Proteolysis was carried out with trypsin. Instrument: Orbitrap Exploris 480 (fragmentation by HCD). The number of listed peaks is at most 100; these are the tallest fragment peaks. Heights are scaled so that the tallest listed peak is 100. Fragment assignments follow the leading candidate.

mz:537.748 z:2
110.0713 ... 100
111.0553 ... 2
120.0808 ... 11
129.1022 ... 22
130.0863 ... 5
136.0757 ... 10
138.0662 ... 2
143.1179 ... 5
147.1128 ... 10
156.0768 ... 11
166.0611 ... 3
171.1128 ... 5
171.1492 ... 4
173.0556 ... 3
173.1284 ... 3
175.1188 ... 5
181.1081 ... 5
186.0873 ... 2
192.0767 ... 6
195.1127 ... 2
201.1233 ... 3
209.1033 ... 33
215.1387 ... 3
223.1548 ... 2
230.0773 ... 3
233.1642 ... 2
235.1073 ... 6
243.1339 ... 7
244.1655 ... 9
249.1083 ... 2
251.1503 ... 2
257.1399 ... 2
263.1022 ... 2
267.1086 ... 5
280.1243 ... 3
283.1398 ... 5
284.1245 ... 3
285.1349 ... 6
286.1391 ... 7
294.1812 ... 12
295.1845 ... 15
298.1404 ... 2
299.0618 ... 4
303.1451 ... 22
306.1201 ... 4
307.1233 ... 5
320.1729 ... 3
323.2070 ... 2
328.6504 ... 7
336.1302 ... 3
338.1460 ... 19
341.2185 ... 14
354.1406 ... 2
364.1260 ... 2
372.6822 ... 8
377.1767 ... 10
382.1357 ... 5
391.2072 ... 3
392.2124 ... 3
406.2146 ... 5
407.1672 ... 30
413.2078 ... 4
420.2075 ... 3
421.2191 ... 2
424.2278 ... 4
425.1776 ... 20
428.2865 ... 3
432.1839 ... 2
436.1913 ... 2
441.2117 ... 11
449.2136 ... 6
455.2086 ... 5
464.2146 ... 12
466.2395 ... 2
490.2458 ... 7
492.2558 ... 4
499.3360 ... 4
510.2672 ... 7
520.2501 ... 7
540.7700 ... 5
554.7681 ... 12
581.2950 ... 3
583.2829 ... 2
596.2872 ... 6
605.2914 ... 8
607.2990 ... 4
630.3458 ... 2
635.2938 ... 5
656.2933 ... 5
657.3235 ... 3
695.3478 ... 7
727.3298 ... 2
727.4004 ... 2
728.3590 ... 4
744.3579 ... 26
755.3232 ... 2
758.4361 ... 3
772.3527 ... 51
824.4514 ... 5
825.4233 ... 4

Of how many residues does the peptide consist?
Its length is 7 residues.

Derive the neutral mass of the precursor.
In daltons, 1073.481, from (m/z − 1.00728) × 2.

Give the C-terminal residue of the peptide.
Phenylalanine, written F.

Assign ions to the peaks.
303.1451 [y(2)], 755.3232 [y(5)], 320.1729 [b(2)], 449.2136 [b(3)], 635.2938 [b(4)], 772.3527 [b(5)], 455.2086 [b(6)++], 285.1349 [y(2)-H2O], 432.1839 [b(3)-NH3], 421.2191 [a(3)], 607.2990 [a(4)], 744.3579 [a(5)], 110.0713 [imm. H], 120.0808 [imm. F], 136.0757 [imm. Y]

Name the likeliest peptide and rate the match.
YREWHHF
Probability correct: 90%
Not ruled out: none in contention

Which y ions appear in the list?
y2 and y5.